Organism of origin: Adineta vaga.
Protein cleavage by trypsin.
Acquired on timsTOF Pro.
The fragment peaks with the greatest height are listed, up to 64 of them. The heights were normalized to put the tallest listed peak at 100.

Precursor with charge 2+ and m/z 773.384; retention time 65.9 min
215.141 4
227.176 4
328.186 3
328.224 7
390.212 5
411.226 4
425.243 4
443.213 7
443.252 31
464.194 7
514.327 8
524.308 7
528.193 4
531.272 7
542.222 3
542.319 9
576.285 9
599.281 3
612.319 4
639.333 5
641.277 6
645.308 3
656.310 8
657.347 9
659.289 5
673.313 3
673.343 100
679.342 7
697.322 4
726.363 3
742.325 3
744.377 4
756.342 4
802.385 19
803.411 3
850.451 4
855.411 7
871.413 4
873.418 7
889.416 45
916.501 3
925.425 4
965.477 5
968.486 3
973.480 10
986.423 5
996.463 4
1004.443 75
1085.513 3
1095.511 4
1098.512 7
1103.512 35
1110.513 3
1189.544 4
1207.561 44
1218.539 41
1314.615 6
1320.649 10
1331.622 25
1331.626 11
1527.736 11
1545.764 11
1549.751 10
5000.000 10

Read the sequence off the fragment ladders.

Since the precursor at m/z 773.384 has charge 2+, its neutral mass is 1544.753 Da.

y ladder (C-terminus first), start = water + proton (19.018):
y? 390.212: +371.194 = unidentified residues
y? 576.285: +186.073 = W
y? 673.343: +97.058 = P
y? 802.385: +129.042 = E
y? 889.416: +87.031 = S
y? 1004.443: +115.027 = D
y? 1103.512: +99.069 = V
y? 1218.539: +115.027 = D
y? 1331.622: +113.083 = L/I
From the last y ion to the whole peptide (MH+): 214.14 = a gap that may be L/I + T (this step gives no order)

b series read N-terminus first; origin at a proton (1.007):
b2 215.141: +214.134 = a gap that may be L/I + T (this step gives no order)
b3 328.224: +113.083 = L/I
b4 443.252: +115.028 = D
b5 542.319: +99.067 = V
b6 657.347: +115.028 = D
b7 744.377: +87.030 = S
b8 873.418: +129.041 = E

Combined: [gap 214.134]LDVDSEPW[gap 371.194]. These steps give only the mass of each gap. Read L as L or I.

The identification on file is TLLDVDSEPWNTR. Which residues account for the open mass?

The gap of 214.134 is TL, calculated 214.132.
The gap of 371.194 is NTR, calculated 371.192.
Whole peptide: calculated 1544.747 Da, measured 1544.753.

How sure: very strong, 99%
Labelled peaks:
- y3, 390.212
- y4, 576.285
- y5, 673.343
- y6, 802.385
- y7, 889.416
- y8, 1004.443
- y9, 1103.512
- y10, 1218.539
- y11, 1331.622
- b2, 215.141
- b3, 328.224
- b4, 443.252
- b5, 542.319
- b6, 657.347
- b7, 744.377
- b8, 873.418
- y5-NH3, 656.310
- y7-H2O, 871.413
- b4-H2O, 425.243
- b5-H2O, 524.308
- b6-H2O, 639.333
- b7-H2O, 726.363
- b8-H2O, 855.411
- a5, 514.327
- precursor, 1545.764
- internal-LL, 227.176
- internal-LDV, 328.186
- internal-LDVD, 443.213